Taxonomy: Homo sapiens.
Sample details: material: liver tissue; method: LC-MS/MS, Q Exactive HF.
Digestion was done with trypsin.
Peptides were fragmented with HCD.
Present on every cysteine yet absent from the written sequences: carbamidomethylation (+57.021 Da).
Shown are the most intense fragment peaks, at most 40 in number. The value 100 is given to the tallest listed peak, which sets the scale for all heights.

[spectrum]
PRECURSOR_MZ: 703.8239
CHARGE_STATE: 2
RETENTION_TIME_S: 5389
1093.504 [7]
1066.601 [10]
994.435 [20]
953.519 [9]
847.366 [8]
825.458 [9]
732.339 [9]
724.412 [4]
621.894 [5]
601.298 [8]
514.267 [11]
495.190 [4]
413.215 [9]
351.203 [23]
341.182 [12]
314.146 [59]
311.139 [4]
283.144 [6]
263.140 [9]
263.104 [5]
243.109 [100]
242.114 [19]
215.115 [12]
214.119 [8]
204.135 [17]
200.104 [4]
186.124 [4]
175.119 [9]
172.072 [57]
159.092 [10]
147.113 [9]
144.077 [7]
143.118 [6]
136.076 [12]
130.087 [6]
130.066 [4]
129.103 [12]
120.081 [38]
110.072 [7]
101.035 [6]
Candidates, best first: {"(carb)-GAAAVFDMSYFGK": "99%"}
Mods: carbamylation on the N-terminus | Elemental formula: C64H91N15O19S | Error: -0.3 ppm | Intensity explained: 79% | Species: Homo sapiens | Observed mass: 1405.633 Da | Order not shown by the fragments: none
Assignments:
147.113 y1
204.135 y2
351.203 y3
514.267 y4
601.298 y5
732.339 y6
847.366 y7
994.435 y8
1093.504 y9
101.035 b1
172.072 b2
243.109 b3
314.146 b4
413.215 b5
129.103 y1-H2O
130.087 y1-NH3
186.124 y2-H2O
144.077 a2
215.115 a3
214.119 int AAA
263.104 int FD
283.144 int YF-CO
311.139 int YF
120.081 F immonium
136.076 Y immonium